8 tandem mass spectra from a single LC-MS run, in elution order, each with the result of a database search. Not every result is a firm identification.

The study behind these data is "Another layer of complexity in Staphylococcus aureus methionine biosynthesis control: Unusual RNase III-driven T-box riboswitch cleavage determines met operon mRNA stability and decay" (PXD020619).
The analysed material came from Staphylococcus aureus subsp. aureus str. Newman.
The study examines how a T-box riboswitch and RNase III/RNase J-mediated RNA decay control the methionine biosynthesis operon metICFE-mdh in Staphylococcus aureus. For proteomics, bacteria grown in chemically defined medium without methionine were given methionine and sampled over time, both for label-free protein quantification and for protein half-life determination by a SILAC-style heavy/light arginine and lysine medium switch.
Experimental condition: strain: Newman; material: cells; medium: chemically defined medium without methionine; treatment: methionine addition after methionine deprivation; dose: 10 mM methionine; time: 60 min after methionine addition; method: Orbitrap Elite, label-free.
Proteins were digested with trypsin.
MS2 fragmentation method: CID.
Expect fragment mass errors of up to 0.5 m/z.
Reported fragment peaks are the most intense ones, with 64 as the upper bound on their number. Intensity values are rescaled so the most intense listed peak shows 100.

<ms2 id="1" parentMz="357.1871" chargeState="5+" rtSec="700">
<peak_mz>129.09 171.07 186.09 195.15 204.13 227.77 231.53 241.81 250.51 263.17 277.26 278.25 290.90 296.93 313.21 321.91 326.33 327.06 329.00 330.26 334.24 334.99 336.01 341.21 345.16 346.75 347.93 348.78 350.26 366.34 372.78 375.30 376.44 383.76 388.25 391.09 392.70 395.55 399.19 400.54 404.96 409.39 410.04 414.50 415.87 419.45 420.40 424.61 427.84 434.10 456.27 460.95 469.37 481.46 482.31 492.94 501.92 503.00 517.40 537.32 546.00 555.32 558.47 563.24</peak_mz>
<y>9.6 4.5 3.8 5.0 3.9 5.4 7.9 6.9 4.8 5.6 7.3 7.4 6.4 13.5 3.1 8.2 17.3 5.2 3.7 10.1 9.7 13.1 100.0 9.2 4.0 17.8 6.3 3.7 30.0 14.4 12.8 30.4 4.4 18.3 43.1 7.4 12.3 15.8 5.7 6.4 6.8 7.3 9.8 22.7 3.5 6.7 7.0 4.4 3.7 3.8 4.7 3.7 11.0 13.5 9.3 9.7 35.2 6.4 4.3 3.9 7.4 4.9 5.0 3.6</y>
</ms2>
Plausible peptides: none found
Measured neutral mass: 1780.899 Da

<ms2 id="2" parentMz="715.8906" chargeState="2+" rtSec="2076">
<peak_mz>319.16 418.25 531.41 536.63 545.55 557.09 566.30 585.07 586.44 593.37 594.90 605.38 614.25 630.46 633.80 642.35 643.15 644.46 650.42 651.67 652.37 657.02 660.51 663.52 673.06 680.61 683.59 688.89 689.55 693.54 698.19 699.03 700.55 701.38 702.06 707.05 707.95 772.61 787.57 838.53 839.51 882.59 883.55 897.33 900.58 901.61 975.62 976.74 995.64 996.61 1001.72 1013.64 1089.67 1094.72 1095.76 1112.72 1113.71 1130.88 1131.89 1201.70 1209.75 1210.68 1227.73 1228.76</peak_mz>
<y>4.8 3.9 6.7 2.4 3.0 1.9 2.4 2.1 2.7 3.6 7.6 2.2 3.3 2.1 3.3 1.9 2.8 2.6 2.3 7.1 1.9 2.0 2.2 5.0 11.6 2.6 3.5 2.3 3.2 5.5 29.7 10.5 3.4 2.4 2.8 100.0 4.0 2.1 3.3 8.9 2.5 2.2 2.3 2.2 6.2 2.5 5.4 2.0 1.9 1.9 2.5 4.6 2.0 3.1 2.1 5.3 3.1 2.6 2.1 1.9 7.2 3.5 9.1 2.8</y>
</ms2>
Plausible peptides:
  Q(deam)LVNHGHILVDGK [75%]
  QLVN(deam)HGHILVDGK [20%]
The peaks do not settle the modification site.
Measured neutral mass: 1429.767 Da
Marked peaks (best match): 319.16 y3 +DGK | 418.25 y4 +V | 531.41 y5 +L | 644.46 y6 +I | 838.53 y8 +GH | 975.62 y9 +H | 1089.67 y10 +N | 594.90 y11++ +V | 593.37 b5 | 650.42 b6 +G | 787.57 b7 +H | 900.58 b8 +I | 1013.64 b9 +L | 1112.72 b10 +V | 1227.73 b11 +D | 882.59 b8-H2O | 883.55 b8-NH3 | 995.64 b9-H2O | 1094.72 b10-H2O | 1209.75 b11-H2O | 707.05 precursor-H2O++ | 839.51 y8 iso1 | 901.61 b8 iso1 | 976.74 y9 iso1 | 1113.71 b10 iso1 | 1228.76 b11 iso1

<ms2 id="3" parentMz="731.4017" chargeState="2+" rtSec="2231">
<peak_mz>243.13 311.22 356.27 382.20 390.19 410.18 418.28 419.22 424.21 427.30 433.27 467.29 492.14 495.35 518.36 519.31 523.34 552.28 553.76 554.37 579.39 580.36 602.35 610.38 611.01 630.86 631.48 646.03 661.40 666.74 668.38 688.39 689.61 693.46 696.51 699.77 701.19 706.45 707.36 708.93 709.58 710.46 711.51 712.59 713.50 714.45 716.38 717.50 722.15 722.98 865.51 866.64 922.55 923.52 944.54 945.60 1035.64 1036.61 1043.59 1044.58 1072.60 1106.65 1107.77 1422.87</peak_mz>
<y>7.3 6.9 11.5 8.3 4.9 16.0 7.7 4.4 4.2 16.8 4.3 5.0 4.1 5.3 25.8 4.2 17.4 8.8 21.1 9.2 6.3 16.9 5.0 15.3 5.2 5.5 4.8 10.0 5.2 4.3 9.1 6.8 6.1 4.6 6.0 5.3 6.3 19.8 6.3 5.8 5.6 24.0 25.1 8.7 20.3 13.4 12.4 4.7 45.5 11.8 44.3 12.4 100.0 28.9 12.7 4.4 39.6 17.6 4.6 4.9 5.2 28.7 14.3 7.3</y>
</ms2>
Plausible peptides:
  (cam)-GGAIALGHPIGASGAR [50%]
Measured neutral mass: 1460.789 Da
Marked peaks: 390.19 y4 | 518.36 y6 +GA | 631.48 y7 +I | 865.51 y9 +HP | 433.27 y9++ | 922.55 y10 +G | 1035.64 y11 +L | 1106.65 y12 +A | 553.76 y12++ | 610.38 y13++ +I | 646.03 y14++ +A | 243.13 b3 +(cam)-GGA | 356.27 b4 +I | 427.30 b5 +A | 944.54 b10 | 1072.60 b12 +GA | 710.46 y8-H2O | 711.51 y8-NH3 | 523.34 b6-NH3 | 579.39 b7-H2O | 716.38 b8-H2O | 706.45 a8 | 1044.58 a12 | 580.36 b13++ or b7-NH3 | 722.15 precursor-H2O++ | 519.31 y6 iso1 | 712.59 y8-NH3 iso1 | 717.50 b8-H2O iso1 | 866.64 y9 iso1 | 923.52 y10 iso1 | 945.60 b10 iso1 | 1036.61 y11 iso1 | 1107.77 y12 iso1

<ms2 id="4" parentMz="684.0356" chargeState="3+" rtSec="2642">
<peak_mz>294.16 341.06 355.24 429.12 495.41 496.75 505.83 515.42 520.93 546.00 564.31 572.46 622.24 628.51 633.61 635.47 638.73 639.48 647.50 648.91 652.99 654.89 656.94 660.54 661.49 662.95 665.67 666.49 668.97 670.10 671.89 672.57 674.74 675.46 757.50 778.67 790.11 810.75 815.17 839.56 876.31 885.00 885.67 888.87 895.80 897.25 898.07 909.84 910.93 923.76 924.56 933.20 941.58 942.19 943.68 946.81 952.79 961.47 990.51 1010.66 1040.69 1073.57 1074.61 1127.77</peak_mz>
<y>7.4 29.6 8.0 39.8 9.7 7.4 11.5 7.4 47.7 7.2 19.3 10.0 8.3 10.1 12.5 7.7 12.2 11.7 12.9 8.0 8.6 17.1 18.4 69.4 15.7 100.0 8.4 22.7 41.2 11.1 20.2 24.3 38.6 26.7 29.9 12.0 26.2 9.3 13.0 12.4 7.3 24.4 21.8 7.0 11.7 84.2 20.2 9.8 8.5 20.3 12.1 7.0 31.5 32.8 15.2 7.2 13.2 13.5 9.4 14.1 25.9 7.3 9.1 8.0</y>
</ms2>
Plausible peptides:
  APIGRPSPM(ox)SPWGK(cam)PTLGK [55%]
  APIGRPSP(ox)MSPWGK(cam)PTLGK [5%]
The peaks do not settle the modification site.
Measured neutral mass: 2049.085 Da
Marked peaks (best match): 515.42 y5 | 757.50 y7 +GK(cam) | 943.68 y8 +W | 1040.69 y9 +P | 520.93 y9++ | 1127.77 y10 +S | 778.67 y14++ | 885.00 y16++ +GR | 941.58 y17++ +I | 990.51 y18++ +P | 660.54 y18+++ | 495.41 b5 | 1010.66 b10 | 505.83 b10++ | 647.50 b12++ +PW | 952.79 b18++ | 635.47 b18+++ | 496.75 b10-H2O++

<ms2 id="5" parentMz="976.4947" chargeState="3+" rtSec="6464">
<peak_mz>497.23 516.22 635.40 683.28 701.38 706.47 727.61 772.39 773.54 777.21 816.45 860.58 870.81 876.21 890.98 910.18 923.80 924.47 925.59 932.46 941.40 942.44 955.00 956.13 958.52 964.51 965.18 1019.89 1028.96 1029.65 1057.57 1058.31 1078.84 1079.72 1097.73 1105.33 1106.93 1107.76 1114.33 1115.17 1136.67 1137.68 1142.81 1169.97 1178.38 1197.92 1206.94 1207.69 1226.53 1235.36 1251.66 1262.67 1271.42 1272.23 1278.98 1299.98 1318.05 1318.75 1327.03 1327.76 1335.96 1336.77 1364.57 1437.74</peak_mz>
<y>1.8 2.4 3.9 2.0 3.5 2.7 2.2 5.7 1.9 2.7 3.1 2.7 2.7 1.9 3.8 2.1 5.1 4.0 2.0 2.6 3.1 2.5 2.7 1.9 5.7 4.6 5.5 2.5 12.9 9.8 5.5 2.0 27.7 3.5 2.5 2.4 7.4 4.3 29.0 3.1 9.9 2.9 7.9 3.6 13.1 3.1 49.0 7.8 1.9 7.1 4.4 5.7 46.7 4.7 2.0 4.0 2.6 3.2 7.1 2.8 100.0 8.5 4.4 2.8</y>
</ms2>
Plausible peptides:
  (cam)-SLEEGQAVEFEVVEGDRGPQAANVVKL [70%]
Measured neutral mass: 2926.462 Da
Marked peaks: 727.61 y14++ | 777.21 y15++ +V | 964.51 y18++ +FEV | 1028.96 y19++ +E | 1078.84 y20++ +V | 1114.33 y21++ +A | 1206.94 y23++ +GQ | 1271.42 y24++ +E | 1335.96 y25++ +E | 516.22 b4 | 701.38 b6 +GQ | 772.39 b7 +A | 1178.38 y22++ or b22++ | 773.54 b7 iso1

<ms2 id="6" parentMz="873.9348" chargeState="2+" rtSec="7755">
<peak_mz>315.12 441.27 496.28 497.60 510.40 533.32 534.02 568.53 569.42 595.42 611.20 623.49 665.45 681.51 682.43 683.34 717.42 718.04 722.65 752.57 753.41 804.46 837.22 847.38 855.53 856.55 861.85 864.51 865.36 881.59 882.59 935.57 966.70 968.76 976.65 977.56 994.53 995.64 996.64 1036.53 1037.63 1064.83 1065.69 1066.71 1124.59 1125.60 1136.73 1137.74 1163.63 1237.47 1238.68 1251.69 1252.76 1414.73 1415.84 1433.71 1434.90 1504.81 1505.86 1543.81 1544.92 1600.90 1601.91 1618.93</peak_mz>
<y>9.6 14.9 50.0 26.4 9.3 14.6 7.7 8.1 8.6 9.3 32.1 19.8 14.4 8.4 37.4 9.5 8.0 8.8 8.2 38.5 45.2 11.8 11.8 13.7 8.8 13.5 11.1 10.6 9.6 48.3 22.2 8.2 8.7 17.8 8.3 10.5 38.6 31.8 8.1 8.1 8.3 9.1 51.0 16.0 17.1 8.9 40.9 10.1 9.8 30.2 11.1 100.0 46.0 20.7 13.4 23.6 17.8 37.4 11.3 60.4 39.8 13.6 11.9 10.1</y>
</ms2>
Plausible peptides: not identified
Measured neutral mass: 1745.855 Da

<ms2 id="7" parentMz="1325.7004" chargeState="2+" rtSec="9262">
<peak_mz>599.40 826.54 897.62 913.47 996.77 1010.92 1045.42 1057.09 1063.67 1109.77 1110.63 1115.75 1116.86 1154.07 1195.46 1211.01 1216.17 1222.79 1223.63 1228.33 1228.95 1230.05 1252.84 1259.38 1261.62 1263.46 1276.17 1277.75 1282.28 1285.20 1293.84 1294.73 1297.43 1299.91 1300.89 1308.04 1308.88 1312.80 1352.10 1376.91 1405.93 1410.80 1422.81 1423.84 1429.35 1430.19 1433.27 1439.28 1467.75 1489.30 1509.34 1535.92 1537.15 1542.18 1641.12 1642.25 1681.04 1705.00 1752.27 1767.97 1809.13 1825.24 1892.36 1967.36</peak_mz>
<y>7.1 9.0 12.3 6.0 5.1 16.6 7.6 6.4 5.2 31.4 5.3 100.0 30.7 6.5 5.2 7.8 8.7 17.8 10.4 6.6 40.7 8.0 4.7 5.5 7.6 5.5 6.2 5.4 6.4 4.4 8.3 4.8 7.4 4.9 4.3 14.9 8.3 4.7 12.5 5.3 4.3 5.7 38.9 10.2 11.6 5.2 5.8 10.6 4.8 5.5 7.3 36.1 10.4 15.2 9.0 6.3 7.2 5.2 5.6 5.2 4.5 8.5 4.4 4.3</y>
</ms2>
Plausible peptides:
  (cam)-NVEQAGAVALVLEAIPNDLAEEISK [40%]
Measured neutral mass: 2649.386 Da
Marked peaks: 1115.75 y10 | 1228.95 y11 +I | 1299.91 y12 +A | 1542.18 y14 +LE | 1641.12 y15 +V | 1825.24 y17 +AL | 913.47 y17++ | 599.40 b5 | 826.54 b8 +GAV | 897.62 b9 +A | 1010.92 b10 +L | 1109.77 b11 +V | 1222.79 b12 +L | 1352.10 b13 +E | 1422.81 b14 +A | 1535.92 b15 +I | 1410.80 y13-H2O | 1405.93 b14-NH3 | 1110.63 b11 iso1 | 1116.86 y10 iso1 | 1223.63 b12 iso1 | 1230.05 y11 iso1 | 1300.89 y12 iso1 | 1423.84 b14 iso1 | 1642.25 y15 iso1

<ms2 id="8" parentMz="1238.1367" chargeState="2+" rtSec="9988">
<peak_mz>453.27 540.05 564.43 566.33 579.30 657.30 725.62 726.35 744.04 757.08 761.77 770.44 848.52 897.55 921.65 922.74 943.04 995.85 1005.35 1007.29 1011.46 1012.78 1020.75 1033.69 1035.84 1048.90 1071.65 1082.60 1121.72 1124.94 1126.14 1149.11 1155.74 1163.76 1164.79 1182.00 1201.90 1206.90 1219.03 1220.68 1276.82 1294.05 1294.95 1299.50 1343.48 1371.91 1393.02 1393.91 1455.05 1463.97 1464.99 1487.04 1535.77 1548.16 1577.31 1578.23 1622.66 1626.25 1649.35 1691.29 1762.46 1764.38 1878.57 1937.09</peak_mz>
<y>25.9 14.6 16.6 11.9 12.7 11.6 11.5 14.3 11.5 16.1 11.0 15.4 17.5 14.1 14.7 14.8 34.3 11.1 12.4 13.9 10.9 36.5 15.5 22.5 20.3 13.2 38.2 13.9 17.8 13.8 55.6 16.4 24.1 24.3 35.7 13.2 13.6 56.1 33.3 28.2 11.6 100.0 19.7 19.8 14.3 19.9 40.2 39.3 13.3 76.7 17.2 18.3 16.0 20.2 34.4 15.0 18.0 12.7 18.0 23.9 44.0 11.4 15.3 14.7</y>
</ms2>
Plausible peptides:
  QGVQGISDLIAVSGEVNLDFADVK picked at isotope +1 [90%]
Measured neutral mass: 2474.259 Da (M+1 peak)
Marked peaks: 921.65 y8 | 1020.75 y9 +V | 1206.90 y11 +GE | 1294.05 y12 +S | 1393.02 y13 +V | 1463.97 y14 +A | 1577.31 y15 +I | 1182.00 b12 | 1455.05 b15 +SGE | 1276.82 y12-NH3 | 1294.95 y12 iso1 | 1393.91 y13 iso1 | 1464.99 y14 iso1 | 1578.23 y15 iso1